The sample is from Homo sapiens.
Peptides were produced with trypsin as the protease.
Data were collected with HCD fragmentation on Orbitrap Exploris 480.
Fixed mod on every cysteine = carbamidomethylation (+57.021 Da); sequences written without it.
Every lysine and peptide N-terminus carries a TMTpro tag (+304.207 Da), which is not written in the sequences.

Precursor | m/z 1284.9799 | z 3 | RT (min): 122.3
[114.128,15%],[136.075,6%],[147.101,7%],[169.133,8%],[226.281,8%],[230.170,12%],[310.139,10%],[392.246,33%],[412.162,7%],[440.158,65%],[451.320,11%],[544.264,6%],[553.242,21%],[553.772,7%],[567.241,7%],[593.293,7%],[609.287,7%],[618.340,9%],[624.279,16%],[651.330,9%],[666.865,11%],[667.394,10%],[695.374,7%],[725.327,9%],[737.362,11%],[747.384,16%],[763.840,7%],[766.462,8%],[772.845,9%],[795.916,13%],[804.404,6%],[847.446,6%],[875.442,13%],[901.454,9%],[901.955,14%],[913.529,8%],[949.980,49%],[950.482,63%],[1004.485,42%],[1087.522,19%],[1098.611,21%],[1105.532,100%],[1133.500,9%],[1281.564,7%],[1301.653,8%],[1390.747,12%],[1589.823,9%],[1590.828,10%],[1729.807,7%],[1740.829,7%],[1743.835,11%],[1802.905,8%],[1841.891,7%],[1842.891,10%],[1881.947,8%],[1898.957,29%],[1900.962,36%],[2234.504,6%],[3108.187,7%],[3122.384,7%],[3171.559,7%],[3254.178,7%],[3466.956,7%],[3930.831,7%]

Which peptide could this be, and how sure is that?
1) SPEEGAETPVY[+79.9663]LALLPPDAEGPHGQFVSEK (prob. 99%)

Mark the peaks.
y_1 (451.320) | y_3 (667.394) | y_4 (766.462) | y_5 (913.529) | y_7 (1098.611) | y_9²⁺ (666.865) | y_10²⁺ (695.374) | y_12 (1589.823) | y_14²⁺ (901.454) | y_15 (1898.957) | y_15²⁺ (949.980) | b_1 (392.246) | b_3 (618.340) | b_4 (747.384) | b_5 (804.404) | b_6 (875.442) | b_7 (1004.485) | b_8 (1105.532) | b_10 (1301.653) | b_14 (1841.891) | b_8-H2O (1087.522) | a_6 (847.446) | int. PPD (310.139) | int. PVY[+79.9663] (440.158) | int. PVY[+79.9663]L (553.242) | int. PPDAEG (567.241) | int. PVY[+79.9663]LA (624.279) | int. PVY[+79.9663]LAL (737.362) | imm(Y) (136.075) | y_14²⁺+i (901.955) | y_15²⁺+i (950.482) | y_12+i (1590.828) | b_14+i (1842.891)

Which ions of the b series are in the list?
b1, b3, b4, b5, b6, b7, b8, b10 and b14.